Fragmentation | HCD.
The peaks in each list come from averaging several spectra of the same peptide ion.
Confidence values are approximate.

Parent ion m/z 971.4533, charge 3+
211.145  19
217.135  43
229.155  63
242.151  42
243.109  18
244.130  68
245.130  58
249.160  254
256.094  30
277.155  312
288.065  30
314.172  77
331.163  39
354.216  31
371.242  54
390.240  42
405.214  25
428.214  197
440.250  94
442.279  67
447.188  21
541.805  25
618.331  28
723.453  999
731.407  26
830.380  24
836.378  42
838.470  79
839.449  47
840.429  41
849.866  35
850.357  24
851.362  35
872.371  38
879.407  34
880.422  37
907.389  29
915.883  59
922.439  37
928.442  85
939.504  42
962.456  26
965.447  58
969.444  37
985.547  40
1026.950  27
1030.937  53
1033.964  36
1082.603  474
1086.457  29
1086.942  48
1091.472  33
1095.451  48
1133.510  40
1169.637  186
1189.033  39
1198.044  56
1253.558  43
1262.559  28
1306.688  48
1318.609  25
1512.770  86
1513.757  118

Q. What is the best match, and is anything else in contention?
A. IYIQNVDHC(+305.07)NTHSPFDPAIAPVR
Match confidence: near certain

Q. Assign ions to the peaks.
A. 217.135 [internal PF-CO] | 242.151 [internal IQ] | 243.109 [internal QN] | 245.130 [internal PF] | 249.160 [a2] | 277.155 [b2] | 354.216 [y3-NH3] | 371.242 [y3] | 390.240 [b3] | 405.214 [internal YIQ] | 442.279 [y4] | 447.188 [internal SPFD] | 541.805 [y10^2+] | 723.453 [y7] | 731.407 [b6] | 838.470 [y8] | 872.371 [b12^2+] | 879.407 [y21^3+] | 915.883 [b13^2+] | 965.447 [y15^2+] | 985.547 [y9] | 1033.964 [y16^2+] | 1082.603 [y10] | 1086.457 [b16-H2O^2+] | 1086.942 [b16-NH3^2+] | 1091.472 [y17^2+] | 1095.451 [b16^2+] | 1169.637 [y11] | 1189.033 [y19-H2O^2+] | 1198.044 [y19^2+] | 1253.558 [y20-NH3^2+] | 1262.559 [b20-H2O^2+] | 1306.688 [y12] | 1318.609 [y21^2+]